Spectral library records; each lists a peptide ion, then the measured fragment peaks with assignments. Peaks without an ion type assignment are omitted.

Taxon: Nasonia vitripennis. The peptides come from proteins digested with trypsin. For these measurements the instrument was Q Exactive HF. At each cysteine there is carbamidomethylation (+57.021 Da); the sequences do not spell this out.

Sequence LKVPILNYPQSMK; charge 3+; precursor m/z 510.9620
129.102 72 y1-H2O
130.086 9 y1-NH3
136.076 100 immonium Y
147.112 21 y1
211.144 18 b4-NH3 2+
242.186 14 b2
295.650 17 y5 2+
313.150 10 internal PQS
324.227 4 b3-NH3
341.254 12 b3
365.183 21 y3
476.216 4 y4-NH3
551.392 24 b5
590.295 100 y5
664.474 7 b6
753.360 22 y6
761.494 4 b7-NH3
778.513 9 b7
850.370 8 y7-NH3
867.401 23 y7
980.480 7 y8
Reliability: 0.99

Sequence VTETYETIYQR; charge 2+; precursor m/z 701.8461
101.071 8 immonium Q
102.055 13 immonium E
136.075 100 immonium Y
173.128 73 a2
175.119 45 y1
183.113 54 b2-H2O
201.123 86 b2
213.086 10 internal TE-H2O
231.097 31 internal TE
237.123 39 internal TY-CO
247.107 35 internal TY-H2O
265.117 40 internal TY
303.173 7 y2
312.155 27 b3-H2O
466.238 40 y3
561.313 8 y4-H2O
579.317 22 y4
680.369 60 y5
809.411 91 y6
972.472 69 y7
1073.523 61 y8
1184.564 11 y9-H2O
1202.578 48 y9
1303.591 9 y10
Reliability: 0.99